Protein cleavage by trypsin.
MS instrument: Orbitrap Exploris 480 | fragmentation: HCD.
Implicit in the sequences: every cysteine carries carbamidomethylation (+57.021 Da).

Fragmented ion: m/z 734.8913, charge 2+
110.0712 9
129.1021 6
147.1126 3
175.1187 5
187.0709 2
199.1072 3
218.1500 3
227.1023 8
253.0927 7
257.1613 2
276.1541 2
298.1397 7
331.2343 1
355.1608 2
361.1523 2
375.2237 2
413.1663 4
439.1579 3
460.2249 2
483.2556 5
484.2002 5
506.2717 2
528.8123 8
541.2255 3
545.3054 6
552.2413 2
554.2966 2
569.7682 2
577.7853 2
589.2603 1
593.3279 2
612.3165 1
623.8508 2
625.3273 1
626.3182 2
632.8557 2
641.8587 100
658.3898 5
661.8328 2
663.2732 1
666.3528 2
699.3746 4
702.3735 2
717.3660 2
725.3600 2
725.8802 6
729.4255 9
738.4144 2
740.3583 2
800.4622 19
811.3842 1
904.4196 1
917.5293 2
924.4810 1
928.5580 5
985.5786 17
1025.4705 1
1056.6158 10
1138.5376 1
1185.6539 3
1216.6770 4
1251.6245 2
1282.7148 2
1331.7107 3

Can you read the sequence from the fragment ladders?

Precursor at m/z 734.8913 and 2+, hence neutral mass 1467.768 Da.

y series, reading in from the C-terminus, initial value water plus a proton (19.018):
y1 175.1187: +156.1009 = R
y 545.3054: +370.1867 = a stretch of undetermined residues
y 658.3898: +113.0844 = L/I
y 729.4255: +71.0357 = A
y 800.4622: +71.0367 = A
y 928.5580: +128.0958 = K
y 985.5786: +57.0206 = G
y 1056.6158: +71.0372 = A
y 1185.6539: +129.0381 = E
y 1282.7148: +97.0609 = P
Interval from the last y ion to the full peptide (MH+): 186.06 = a gap, perhaps W, or A + D, or E + G

The b ions, taken from the N-terminus, build up from a proton (1.007):
b 187.0709: +186.0636 = a gap, perhaps W, or A + D, or E + G
b 413.1663: +226.0954 = a gap, perhaps E + P
b 484.2002: +71.0339 = A
b 541.2255: +57.0253 = G
b 740.3583: +199.1328 = a gap, perhaps A + K
b 924.4810: +184.1227 = a gap, perhaps A + L/I

From these steps alone: {186.0636}PEAGKAAL{370.1867}R. Each L may be isoleucine.

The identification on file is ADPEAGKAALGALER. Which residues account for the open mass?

The gap of 186.0636 is AD, calculated 186.064.
The gap of 370.1867 is GALE, calculated 370.185.
Its calculated mass is 1467.768 Da, and the precursor gives 1467.768.

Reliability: 99%
Explained peaks: y1 at 175.1187, b2 at 187.0709, int(PE-CO) at 199.1072, int(PE) at 227.1023, int(AGK) at 257.1613, int(PEA) at 298.1397, int(PEAG) at 355.1608, b4 at 413.1663, int(PEAGK) at 483.2556, b5 at 484.2002, y11^2 at 528.8123, b6 at 541.2255, y5 at 545.3054, int(PEAGKA) at 554.2966, y12^2 at 593.3279, y13-H2O^2 at 632.8557, y13^2 at 641.8587, y6 at 658.3898, y14^2 at 699.3746, precursor-H2O^2 at 725.8802, y7 at 729.4255, b8 at 740.3583, y8 at 800.4622, b10 at 924.4810, y9 at 928.5580, y10 at 985.5786, y11 at 1056.6158, y12 at 1185.6539, y13 at 1282.7148